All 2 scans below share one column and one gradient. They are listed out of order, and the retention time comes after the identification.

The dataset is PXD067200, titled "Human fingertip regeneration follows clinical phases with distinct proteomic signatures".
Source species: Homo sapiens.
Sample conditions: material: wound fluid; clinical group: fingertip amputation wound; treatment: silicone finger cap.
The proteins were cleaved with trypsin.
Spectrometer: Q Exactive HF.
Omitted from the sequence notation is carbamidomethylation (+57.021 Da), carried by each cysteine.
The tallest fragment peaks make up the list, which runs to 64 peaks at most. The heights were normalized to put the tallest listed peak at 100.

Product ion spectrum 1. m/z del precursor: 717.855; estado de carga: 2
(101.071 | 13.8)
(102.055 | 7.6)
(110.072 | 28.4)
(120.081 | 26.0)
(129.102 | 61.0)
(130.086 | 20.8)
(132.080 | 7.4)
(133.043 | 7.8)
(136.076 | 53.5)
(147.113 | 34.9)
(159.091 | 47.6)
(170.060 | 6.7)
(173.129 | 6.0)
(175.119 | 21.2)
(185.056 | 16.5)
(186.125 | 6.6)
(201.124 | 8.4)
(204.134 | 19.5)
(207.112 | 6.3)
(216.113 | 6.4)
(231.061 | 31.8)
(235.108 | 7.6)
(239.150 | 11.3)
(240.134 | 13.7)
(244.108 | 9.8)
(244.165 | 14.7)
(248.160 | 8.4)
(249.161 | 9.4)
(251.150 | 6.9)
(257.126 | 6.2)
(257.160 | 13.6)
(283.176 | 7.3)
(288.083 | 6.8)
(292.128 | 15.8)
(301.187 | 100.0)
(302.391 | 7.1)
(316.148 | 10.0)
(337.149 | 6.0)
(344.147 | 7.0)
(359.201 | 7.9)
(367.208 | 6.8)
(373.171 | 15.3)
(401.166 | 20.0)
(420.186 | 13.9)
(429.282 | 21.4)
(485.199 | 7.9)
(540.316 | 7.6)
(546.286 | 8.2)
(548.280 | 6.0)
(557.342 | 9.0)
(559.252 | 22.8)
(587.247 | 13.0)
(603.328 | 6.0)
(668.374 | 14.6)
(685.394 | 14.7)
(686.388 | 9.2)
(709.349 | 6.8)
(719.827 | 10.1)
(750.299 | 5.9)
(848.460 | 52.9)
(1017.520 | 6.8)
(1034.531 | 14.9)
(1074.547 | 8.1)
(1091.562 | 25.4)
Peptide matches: {"N(+0.98)DLGWYQQKPGK": 0.98}
Labelled peaks:
301.19 → y3
129.10 → y1-H2O
136.08 → imm. Y
848.46 → y7
159.09 → imm. W
147.11 → y1
231.06 → b2
1091.56 → y9
559.25 → b9-NH3++
429.28 → y4
130.09 → y1-NH3
401.17 → b4
204.13 → y2
292.13 → YQ internal
373.17 → a4
1034.53 → y8
685.39 → y6
668.37 → y6-NH3
420.19 → YQQ internal
101.07 → imm. Q
257.16 → QK internal
587.25 → b5
316.15 → a3
244.11 → GW internal
557.34 → y5
546.29 → y9++
1074.55 → y9-NH3
540.32 → y5-NH3
283.18 → y3-H2O
344.15 → b3
709.35 → precursor-NH3++
1017.52 → y8-NH3
186.13 → y2-H2O
216.11 → GW-CO internal
257.13 → QQ internal
548.28 → YQQK internal
750.30 → b6
RT (min): 56.3

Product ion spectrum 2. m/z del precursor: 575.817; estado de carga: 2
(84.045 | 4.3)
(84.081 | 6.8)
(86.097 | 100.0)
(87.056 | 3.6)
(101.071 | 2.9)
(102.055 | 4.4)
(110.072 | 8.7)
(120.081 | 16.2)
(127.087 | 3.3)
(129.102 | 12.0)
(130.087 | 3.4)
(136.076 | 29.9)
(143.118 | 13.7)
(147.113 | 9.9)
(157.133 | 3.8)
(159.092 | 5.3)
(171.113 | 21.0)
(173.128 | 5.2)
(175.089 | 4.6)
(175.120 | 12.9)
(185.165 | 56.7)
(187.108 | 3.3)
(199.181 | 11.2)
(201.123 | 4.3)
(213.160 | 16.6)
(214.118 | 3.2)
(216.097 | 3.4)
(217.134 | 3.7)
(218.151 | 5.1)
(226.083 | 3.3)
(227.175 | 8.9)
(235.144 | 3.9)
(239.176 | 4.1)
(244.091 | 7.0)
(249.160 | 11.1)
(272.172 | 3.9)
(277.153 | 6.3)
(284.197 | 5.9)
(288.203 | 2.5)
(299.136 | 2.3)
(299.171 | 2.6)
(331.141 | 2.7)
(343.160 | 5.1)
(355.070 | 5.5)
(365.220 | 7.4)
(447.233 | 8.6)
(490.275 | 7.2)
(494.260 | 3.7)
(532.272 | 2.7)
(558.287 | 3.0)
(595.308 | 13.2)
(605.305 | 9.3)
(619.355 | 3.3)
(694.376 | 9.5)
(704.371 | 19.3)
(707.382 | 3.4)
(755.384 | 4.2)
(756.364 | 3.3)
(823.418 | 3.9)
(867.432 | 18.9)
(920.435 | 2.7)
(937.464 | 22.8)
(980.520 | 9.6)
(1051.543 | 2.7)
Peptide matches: {"VALYVDW(+15.99)IR": 0.90}
Labelled peaks:
86.10 → imm. L/I
136.08 → imm. Y
171.11 → b2
704.37 → y5
867.43 → y6
143.12 → a2
175.12 → y1
249.16 → LY-CO internal
980.52 → y7
605.31 → y4
490.28 → y3
277.15 → LY internal
284.20 → b3
159.09 → imm. W
288.20 → y2
RT (min): 72.6